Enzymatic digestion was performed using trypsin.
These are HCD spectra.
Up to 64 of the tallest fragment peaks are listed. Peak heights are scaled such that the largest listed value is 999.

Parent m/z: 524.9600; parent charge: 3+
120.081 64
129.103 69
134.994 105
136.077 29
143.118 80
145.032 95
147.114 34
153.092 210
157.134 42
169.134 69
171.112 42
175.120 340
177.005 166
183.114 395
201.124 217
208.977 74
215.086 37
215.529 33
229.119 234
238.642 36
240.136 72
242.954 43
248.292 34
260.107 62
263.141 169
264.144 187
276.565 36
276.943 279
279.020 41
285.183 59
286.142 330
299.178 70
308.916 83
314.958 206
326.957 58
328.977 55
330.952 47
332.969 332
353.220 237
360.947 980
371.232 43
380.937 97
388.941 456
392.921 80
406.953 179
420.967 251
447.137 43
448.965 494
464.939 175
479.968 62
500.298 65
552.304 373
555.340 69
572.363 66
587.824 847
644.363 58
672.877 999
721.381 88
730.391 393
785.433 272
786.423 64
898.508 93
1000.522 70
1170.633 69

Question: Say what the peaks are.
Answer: 175.120: y(1), 201.124: a(2), 229.119: b(2), 260.107: internal AGM, 286.142: b(3), 552.304: y(9)++, 555.340: y(4)-NH3, 572.363: y(4), 587.824: y(10)++, 644.363: y(11)++, 672.877: y(12)++, 721.381: y(13)-H2O++, 730.391: y(13)++, 785.433: y(6)-NH3, 898.508: y(7)-NH3

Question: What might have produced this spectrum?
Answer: LDGLAGMLTEQLRR, high

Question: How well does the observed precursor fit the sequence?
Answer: The error is +8.1 ppm, given a calculated m/z of 524.9557.

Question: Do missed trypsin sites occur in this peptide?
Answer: Missed sites: 1, after R13.